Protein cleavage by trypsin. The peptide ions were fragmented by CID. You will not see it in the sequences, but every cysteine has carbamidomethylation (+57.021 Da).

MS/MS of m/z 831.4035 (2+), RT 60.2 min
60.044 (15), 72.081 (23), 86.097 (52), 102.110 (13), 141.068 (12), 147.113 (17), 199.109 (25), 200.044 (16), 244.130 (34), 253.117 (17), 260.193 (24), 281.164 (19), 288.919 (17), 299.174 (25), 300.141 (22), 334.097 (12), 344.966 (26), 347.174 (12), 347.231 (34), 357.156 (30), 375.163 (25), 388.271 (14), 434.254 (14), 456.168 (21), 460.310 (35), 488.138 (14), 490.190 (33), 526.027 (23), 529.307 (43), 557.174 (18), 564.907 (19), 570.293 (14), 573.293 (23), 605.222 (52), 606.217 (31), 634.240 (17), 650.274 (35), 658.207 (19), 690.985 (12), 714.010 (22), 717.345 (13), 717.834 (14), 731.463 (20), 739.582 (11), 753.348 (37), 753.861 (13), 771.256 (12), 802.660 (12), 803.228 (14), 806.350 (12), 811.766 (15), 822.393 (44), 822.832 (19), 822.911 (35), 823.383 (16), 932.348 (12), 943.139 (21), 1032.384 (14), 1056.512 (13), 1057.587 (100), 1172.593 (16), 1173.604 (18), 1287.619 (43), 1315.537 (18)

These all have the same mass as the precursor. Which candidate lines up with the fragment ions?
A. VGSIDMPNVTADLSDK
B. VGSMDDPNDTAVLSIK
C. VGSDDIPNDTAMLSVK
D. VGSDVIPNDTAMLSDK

Option B. Per candidate, the matched b and y ions number 3 for A, 15 for B, 3 for C and 3 for D.

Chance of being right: 0.99
Peak labels:
imm S: 60.044
imm V: 72.081
imm L/I: 86.097
y1: 147.113
b3: 244.130
y2: 260.193
a4: 347.174
y3: 347.231
b4-H2O: 357.156
b4: 375.163
y4: 460.310
b5: 490.190
y10^2+: 529.307
b6: 605.222
y7: 731.463
y14^2+: 753.348
precursor-H2O^2+: 822.393
b10: 1032.384
y10: 1057.587
y11: 1172.593
y11 13C: 1173.604
y12: 1287.619